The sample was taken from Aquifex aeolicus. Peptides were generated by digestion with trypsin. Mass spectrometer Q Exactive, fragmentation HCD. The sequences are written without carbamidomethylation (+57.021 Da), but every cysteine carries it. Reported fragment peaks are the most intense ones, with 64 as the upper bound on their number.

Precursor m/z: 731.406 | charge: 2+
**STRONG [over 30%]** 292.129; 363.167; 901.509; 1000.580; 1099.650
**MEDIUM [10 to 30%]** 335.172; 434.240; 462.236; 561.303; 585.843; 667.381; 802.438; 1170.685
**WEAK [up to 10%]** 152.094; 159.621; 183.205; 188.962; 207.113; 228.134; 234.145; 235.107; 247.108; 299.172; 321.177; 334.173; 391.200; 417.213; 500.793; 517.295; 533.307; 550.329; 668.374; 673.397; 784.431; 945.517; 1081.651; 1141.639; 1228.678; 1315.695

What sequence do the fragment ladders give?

The precursor's neutral mass is 1460.797 Da, given m/z 731.406 and charge 2+.

With water plus a proton (19.018) as the starting point, the y ladder from the C-terminus reads:
y2 234.145: +215.127 = a mass that would fit K + S
y3 321.177: +87.032 = S
y5 517.295: +196.118 = a mass that would fit P + V
y6 673.397: +156.102 = R
y7 802.438: +129.041 = E
y8 901.509: +99.071 = V
y9 1000.580: +99.071 = V
y10 1099.650: +99.070 = V
y11 1170.685: +71.035 = A
The gap from the last y ion to the whole peptide (MH+) is 291.12, which corresponds to a mass that would fit Q + Y

With a proton (1.007) as the starting point, the b ladder from the N-terminus reads:
b(n) 292.129: +291.122 = a mass that would fit Q + Y
b(n) 363.167: +71.038 = A
b(n) 462.236: +99.069 = V
b(n) 561.303: +99.067 = V
b(n) 945.517: +384.214 = a gap that this step does not resolve
b(n) 1141.639: +196.122 = a mass that would fit P + V
b(n) 1228.678: +87.039 = S
b(n) 1315.695: +87.017 = S
Subtracting water and the last b ion from MH+: 128.10 = K

Putting the steps together: <291.122>AVVVER<196.122>SSK. This is not a full sequence.

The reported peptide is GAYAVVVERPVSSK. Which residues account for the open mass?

- GAY: calculated 291.122, observed 291.122
- PV: calculated 196.121, observed 196.122
The whole peptide comes to 1460.799 Da, against 1460.797 measured.

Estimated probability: 99%
Ions assigned: 1000.580 is y9, 901.509 is y8, 363.167 is b4, 1099.650 is y10, 292.129 is b3, 462.236 is b5, 802.438 is y7, 667.381 is y12^2, 585.843 is y11^2, 1170.685 is y11, 434.240 is a5, 561.303 is b6, 335.172 is a4, 550.329 is y10^2, 673.397 is y6, 234.145 is y2, 1315.695 is b13, 500.793 is y9^2, 321.177 is y3, 517.295 is y5, 235.107 is internal AY, 1141.639 is b11, 945.517 is b9, 1081.651 is y10-18, 1228.678 is b12, 533.307 is a6, 784.431 is y7-18, 207.113 is internal AY-28